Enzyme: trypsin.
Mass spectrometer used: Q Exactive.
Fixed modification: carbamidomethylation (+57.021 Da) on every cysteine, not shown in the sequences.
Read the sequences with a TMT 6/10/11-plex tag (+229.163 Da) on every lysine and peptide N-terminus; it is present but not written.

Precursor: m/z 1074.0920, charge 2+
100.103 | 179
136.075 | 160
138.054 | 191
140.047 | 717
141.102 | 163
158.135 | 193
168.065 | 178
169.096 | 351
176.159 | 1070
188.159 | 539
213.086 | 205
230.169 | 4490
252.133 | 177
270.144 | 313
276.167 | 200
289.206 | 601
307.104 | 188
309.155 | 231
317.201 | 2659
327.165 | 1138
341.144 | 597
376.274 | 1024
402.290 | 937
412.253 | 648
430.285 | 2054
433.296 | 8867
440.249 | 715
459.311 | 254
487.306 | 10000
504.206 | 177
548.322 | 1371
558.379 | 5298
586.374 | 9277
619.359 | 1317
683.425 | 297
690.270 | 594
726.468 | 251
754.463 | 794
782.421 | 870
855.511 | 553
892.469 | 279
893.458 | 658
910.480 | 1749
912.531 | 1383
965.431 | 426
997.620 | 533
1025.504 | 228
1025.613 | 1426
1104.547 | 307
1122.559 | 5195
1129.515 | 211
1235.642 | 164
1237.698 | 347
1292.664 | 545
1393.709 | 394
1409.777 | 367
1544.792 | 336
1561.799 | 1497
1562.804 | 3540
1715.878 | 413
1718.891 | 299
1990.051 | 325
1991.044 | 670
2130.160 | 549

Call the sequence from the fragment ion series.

The neutral mass is 2146.169 Da for the 2+ precursor at m/z 1074.0920.

Beginning at water plus a proton (19.018), read the y ions from the C-terminus:
y1 376.274: +357.256 = K(+229.16)
y2 433.296: +57.022 = G
y3 548.322: +115.026 = D
y4 619.359: +71.037 = A
y5 782.421: +163.062 = Y
y6 910.480: +128.059 = Q
y7 1025.504: +115.024 = D
y8 1122.559: +97.055 = P
y9 1235.642: +113.083 = L/I
y10 1292.664: +57.022 = G
y11 1393.709: +101.045 = T
y13 1561.799: +168.090 = maybe A + P; order not shown
Last y ion to whole peptide (MH+): 585.38 = an unresolved gap

The b series is read from the N-terminus and starts from a proton (1.007):
b1 317.201: +316.194 = S with the terminal +229.16
b2 430.285: +113.084 = L/I
b3 487.306: +57.021 = G
b4 586.374: +99.068 = V
b5 683.425: +97.051 = P
b6 754.463: +71.038 = A
b7 855.511: +101.048 = T
b8 912.531: +57.020 = G
b9 1025.613: +113.082 = L/I
b11 1237.698: +212.085 = maybe D + P; order not shown

The matched sequence, SLGVPATGIPDQYADGK, has a theoretical mass of 2146.168 Da. Telling L from I takes more than these masses.

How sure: confident
Marked peaks:
136.075 imm. Y
141.102 internal PA-CO
169.096 internal PA
213.086 internal PD
230.169 tag ion
252.133 internal PAT-H2O
270.144 internal PAT
289.206 a_1
317.201 b_1
327.165 internal PATG
341.144 internal PDQ
376.274 y_1
402.290 a_2
430.285 b_2
433.296 y_2
440.249 internal PATGI
459.311 a_3
487.306 b_3
504.206 internal PDQY
548.322 y_3
558.379 a_4
586.374 b_4
619.359 y_4
683.425 b_5
690.270 internal PDQYAD
726.468 a_6
754.463 b_6
782.421 y_5
855.511 b_7
892.469 y_6-H2O
893.458 y_6-NH3
910.480 y_6
912.531 b_8
997.620 a_9
1025.504 y_7
1025.613 b_9
1104.547 y_8-H2O
1122.559 y_8
1235.642 y_9
1237.698 b_11
1292.664 y_10
1393.709 y_11
1561.799 y_13